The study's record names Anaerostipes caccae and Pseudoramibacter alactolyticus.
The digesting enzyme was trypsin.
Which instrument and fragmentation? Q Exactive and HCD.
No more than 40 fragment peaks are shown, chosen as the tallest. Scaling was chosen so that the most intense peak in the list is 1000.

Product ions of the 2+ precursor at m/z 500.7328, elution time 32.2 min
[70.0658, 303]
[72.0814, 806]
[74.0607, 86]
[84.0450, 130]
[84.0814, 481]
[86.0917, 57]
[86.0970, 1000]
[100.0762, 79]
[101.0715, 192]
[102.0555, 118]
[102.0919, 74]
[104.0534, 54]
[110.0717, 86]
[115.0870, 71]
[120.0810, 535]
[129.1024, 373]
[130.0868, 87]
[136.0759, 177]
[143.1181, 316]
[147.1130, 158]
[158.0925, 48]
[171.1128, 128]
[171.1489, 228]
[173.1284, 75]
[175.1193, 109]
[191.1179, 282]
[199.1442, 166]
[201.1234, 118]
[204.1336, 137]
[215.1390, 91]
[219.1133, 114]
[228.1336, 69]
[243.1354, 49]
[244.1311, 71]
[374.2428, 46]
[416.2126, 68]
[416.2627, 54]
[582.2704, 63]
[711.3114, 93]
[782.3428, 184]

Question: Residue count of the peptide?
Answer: Residue count: 8.

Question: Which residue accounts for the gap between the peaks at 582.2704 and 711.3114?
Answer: Gap of 129.0410 observed, consistent with residue mass 129.0426 for glutamate (E).

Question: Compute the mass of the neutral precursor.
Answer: Neutral mass: 999.451 Da; formula: (m/z − 1.00728) × 2.

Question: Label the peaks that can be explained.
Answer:
  175.1193 y1 +R
  582.2704 y4 +MFE
  711.3114 y5 +E
  782.3428 y6 +A
  219.1133 b2 +AF
  158.0925 y1-NH3
  191.1179 a2
  84.0450 imm. E-H2O
  102.0555 imm. E
  104.0534 imm. M
  120.0810 imm. F

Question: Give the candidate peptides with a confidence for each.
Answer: AFAEMFER
Confidence: 99%

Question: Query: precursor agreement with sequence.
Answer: Referenced to the computed m/z of 500.7315, the error is +2.6 ppm.

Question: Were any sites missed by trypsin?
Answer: No missed sites.

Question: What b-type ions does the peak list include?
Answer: b2.

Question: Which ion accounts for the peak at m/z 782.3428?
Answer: Peak m/z 782.3428 -> y6: the last 6 residues (AEMFER), charge 1+.